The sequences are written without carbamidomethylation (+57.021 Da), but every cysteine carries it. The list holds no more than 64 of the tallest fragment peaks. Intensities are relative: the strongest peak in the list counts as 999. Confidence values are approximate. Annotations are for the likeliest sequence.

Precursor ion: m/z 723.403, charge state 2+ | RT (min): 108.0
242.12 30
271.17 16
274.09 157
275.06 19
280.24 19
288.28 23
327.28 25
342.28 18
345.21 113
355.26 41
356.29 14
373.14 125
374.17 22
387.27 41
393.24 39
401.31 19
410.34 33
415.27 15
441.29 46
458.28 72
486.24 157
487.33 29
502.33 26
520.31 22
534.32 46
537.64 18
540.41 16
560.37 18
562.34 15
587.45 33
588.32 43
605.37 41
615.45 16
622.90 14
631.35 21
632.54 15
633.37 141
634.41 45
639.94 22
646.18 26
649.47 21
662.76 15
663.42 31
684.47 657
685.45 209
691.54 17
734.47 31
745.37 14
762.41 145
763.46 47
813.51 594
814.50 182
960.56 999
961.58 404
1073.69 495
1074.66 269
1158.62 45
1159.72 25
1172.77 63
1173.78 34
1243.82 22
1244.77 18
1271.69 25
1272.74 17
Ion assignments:
  274.09 b3
  288.28 y2
  345.21 a4
  355.26 b4-H2O
  356.29 b4-H2O isotope
  373.14 b4
  374.17 b4 isotope
  401.31 y3
  458.28 a5
  486.24 b5
  487.33 b5 isotope
  587.45 y4
  605.37 a6
  633.37 b6
  634.41 b6 isotope
  684.47 y5
  685.45 y5 isotope
  734.47 a7
  762.41 b7
  763.46 b7 isotope
  813.51 y6
  814.50 y6 isotope
  960.56 y7
  961.58 y7 isotope
  1073.69 y8
  1074.66 y8 isotope
  1158.62 b10
  1159.72 b10 isotope
  1172.77 y9
  1173.78 y9 isotope
  1243.82 y10
  1244.77 y10 isotope
  1271.69 b11
  1272.74 b11 isotope
Proposed sequence: MAAVLFEPWIIR (99%)
PTMs: none
Calculated mass: 1444.7901 Da
Matched intensity: 88%
Bonds covered: 10 of 11
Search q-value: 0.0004
Protein match: DNA-directed RNA polymerase subunit beta' (rpoC, Q5ZZS2)
Taxon: Mesomycoplasma hyopneumoniae
Precursor neutral mass: 1444.791 Da
Residues the ladder does not order: M1-A2

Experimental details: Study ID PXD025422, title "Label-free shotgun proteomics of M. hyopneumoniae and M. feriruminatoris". Species listed for the study: Mesomycoplasma hyopneumoniae 232 and Mycoplasma feriruminatoris. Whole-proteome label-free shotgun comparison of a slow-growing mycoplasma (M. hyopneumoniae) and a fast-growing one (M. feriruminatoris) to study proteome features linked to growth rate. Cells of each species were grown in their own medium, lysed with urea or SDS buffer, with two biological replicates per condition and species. Conditions of this sample: strain: 232; material: cells; medium: Hayflick medium without glucose with 0.5% sodium pyruvate; time: 48 h growth. Proteolysis was carried out with trypsin. Note that the data were acquired on LTQ Orbitrap Velos with CID fragmentation. Fragments were measured at unit resolution, so match them within 0.5 m/z.